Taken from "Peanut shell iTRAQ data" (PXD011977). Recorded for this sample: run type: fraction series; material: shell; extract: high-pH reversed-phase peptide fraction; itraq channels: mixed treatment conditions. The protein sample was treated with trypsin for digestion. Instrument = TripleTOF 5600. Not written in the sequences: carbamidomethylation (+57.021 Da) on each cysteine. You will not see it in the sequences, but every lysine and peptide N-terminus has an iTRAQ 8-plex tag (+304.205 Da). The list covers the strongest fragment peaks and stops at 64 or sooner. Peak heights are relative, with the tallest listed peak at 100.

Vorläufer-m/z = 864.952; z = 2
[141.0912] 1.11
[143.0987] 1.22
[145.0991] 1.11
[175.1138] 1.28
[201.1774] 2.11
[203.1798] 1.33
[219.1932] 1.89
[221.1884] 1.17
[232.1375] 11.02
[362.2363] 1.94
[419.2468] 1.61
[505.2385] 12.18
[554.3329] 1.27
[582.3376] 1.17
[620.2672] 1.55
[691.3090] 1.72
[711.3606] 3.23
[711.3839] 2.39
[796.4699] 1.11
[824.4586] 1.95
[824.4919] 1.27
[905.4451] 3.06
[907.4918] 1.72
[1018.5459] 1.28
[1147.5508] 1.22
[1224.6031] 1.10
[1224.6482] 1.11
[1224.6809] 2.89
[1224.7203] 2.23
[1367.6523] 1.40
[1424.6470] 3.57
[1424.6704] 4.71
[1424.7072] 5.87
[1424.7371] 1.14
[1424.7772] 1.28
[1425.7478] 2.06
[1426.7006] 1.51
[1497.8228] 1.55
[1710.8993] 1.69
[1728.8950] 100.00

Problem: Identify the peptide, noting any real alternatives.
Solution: GGYEITIADASDGR 99%

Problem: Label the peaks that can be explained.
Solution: 232.1375 y2 | 362.2363 b1 | 505.2385 y5 | 554.3329 a3 | 620.2672 y6 | 691.3090 y7 | 711.3606 b4 | 824.4586 b5 | 905.4451 y9 | 907.4918 b6-H2O | 1147.5508 y11 | 1224.6482 b9 | 1367.6523 y13

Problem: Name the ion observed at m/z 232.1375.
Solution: The identity of the m/z 232.1375 peak is y2: the last 2 residues (GR), charge 1+.

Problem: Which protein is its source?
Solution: Cytochrome f (petA, A0A191UJ85), residues 223 to 236; it is shared, with other genes numbering 3.

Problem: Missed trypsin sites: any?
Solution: No, none.

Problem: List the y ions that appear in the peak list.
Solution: y2, y5, y6, y7, y9, y11 and y13.